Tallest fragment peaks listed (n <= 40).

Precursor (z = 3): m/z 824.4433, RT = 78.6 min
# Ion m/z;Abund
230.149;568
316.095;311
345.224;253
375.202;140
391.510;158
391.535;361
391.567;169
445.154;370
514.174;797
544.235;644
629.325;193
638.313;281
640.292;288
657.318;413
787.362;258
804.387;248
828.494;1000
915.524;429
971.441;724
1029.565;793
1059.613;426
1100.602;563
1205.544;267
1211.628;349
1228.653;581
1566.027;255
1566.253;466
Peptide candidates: {"(+57.02)-SIDNGIFVQLVQANSPSSLVGLR": 0.25}
Precursor neutral mass: 2470.308 Da
Annotation: a2 (230.149), y3 (345.224), internal FVQ (375.202), b5 (544.235), a6 (629.325), b6-17 (640.292), b6 (657.318), b7-17 (787.362), b7 (804.387), y8 (828.494), y9 (915.524), y10 (1029.565), y11 (1100.602), y12-17 (1211.628), y12 (1228.653)

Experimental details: The sample was prepared from Bos taurus. Recorded for this sample: strain: TBL20 (BL20 infected with Theileria annulata Hissar); material: extracellular vesicles from culture supernatant; treatment: Theileria annulata infection; time: 12 hours conditioning; medium: RPMI with 20% EV-depleted fetal calf serum; extract: ultracentrifugation EV pellet, tryptic digest. The peptides come from proteins digested with trypsin. Note that the instrument was Q Exactive.